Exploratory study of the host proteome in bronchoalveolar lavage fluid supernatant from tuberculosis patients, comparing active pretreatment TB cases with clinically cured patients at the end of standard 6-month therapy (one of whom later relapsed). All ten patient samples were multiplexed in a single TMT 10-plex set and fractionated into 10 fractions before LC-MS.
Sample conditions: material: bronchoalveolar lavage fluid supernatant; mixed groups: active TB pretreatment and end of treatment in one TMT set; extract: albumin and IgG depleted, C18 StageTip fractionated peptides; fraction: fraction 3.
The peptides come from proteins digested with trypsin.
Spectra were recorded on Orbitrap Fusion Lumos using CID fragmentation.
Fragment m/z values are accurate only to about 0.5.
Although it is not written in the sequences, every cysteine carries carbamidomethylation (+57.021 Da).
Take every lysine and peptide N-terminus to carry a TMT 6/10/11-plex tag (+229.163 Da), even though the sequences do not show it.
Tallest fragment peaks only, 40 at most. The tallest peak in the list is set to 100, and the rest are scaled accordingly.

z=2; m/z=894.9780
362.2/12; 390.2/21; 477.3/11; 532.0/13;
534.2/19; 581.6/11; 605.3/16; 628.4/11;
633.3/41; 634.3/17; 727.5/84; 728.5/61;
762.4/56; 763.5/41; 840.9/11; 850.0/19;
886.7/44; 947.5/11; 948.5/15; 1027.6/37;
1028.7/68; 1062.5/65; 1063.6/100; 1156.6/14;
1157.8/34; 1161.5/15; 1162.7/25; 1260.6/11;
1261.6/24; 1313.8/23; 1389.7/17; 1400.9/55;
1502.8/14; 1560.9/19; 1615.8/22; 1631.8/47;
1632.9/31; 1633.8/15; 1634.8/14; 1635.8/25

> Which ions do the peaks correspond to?
628.4 -> y5 | 727.5 -> y6 | 1027.6 -> y9 | 1156.6 -> y10 | 390.2 -> b1 | 477.3 -> b2 | 534.2 -> b3 | 633.3 -> b4 | 762.4 -> b5 | 947.5 -> b7 | 1062.5 -> b8 | 1161.5 -> b9 | 1260.6 -> b10 | 362.2 -> a1 | 605.3 -> a4 | 634.3 -> b4+i

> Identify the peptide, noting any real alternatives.
CSGVEGQDVVQLLR
Confidence: 99%

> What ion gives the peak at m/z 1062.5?
At m/z 1062.5: b8, corresponding to the first 8 residues (CSGVEGQD), charge 1+.